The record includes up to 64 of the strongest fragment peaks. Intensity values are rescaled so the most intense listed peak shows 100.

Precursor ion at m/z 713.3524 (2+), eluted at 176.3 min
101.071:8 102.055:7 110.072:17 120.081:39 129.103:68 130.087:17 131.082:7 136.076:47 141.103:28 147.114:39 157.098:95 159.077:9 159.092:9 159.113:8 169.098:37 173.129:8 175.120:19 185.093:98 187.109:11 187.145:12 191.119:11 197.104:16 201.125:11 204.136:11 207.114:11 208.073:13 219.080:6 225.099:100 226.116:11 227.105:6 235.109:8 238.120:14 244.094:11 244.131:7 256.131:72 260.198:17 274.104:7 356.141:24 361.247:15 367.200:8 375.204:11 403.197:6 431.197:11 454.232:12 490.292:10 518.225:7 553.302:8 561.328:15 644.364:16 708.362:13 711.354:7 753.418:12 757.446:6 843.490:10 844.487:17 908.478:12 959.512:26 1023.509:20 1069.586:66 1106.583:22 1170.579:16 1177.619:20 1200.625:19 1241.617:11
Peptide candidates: {"SPAFDSIM(+15.99)AETLK": "99%"}
Formula: C62H100N14O22S
Matched intensity: 54%
Bonds covered: 10 of 12
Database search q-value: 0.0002
Marked peaks:
| m/z | ion |
|---|---|
| 102.055 | immonium E |
| 120.081 | immonium F |
| 129.103 | y1-H2O |
| 130.087 | y1-NH3 |
| 147.114 | y1 |
| 157.098 | a2 |
| 185.093 | b2 |
| 238.120 | b3-H2O |
| 256.131 | b3 |
| 260.198 | y2 |
| 361.247 | y3 |
| 375.204 | a4 |
| 403.197 | b4 |
| 431.197 | internal PAFD |
| 490.292 | y4 |
| 518.225 | b5 |
| 561.328 | y5 |
| 644.364 | y6-CH4SO |
| 708.362 | y6 |
| 757.446 | y7-CH4SO |
| 844.487 | y8-CH4SO |
| 908.478 | y8 |
| 959.512 | y9-CH4SO |
| 1023.509 | y9 |
| 1106.583 | y10-CH4SO |
| 1170.579 | y10 |
| 1177.619 | y11-CH4SO |
| 1241.617 | y11 |

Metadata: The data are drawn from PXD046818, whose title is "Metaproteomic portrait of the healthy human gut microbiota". Fecal samples from existing datasets; LC-MS/MS data-dependent label-free acquisition on Orbitrap instruments, no subcellular or offline peptide fractionation; preparation per original studies. Sample details: organism: human gut metagenome; material: feces; clinical group: healthy. Protease for the digest: trypsin. Acquisition details: instrument orbitrap, fragmentation HCD.